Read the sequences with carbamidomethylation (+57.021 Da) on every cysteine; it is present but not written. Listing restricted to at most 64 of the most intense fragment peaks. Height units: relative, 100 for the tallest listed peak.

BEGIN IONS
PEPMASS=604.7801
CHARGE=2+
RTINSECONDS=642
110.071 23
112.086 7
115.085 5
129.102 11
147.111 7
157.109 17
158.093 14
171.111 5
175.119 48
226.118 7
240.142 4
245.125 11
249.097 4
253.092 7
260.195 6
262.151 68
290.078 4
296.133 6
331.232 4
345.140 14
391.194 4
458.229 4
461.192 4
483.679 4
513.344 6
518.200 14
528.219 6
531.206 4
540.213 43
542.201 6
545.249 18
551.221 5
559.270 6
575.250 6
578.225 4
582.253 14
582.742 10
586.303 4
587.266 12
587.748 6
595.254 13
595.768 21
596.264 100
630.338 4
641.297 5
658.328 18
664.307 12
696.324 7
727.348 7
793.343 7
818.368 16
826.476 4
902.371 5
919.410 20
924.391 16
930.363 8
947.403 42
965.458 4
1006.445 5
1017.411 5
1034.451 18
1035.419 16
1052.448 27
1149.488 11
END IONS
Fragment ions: y1 175.12, y2 262.15, y3 391.19, y4 551.22, y5 664.31, y6 793.34, y7 924.39, y8 1052.45, b4 545.25, b5 658.33, b6 818.37, b7 947.40, b8 1034.45, y1-H2O 157.11, y1-NH3 158.09, y2-NH3 245.13, y8-NH3 1035.42, b4-NH3 528.22, b5-NH3 641.30, b7-NH3 930.36, b8-NH3 1017.41, a5 630.34, a7 919.41, a8 1006.45, prec-H2O++ 595.77, prec-NH3++ 596.26, int. CE 290.08, R-NH3 immonium 112.09
Best match: RQMELCESR
Reliability: secure
Molecular formula: C46H81N17O17S2 | Monoisotopic mass: 1207.5438 Da | Error: +1.5 ppm | Share of listed intensity explained: 64% | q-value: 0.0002 | Protein: Desmoplakin (DSP, E1BKT9) | Protein's organism: Bos taurus | Stretches of unproven order: none

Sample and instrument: Sample: Bos taurus. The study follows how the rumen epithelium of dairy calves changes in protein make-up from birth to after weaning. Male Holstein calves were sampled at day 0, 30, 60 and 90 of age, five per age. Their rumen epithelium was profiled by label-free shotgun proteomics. Sample conditions: strain: Holstein; material: rumen epithelium. The peptides result from digestion with trypsin. The fragmentation method was HCD, and the measurements were made on Q Exactive HF.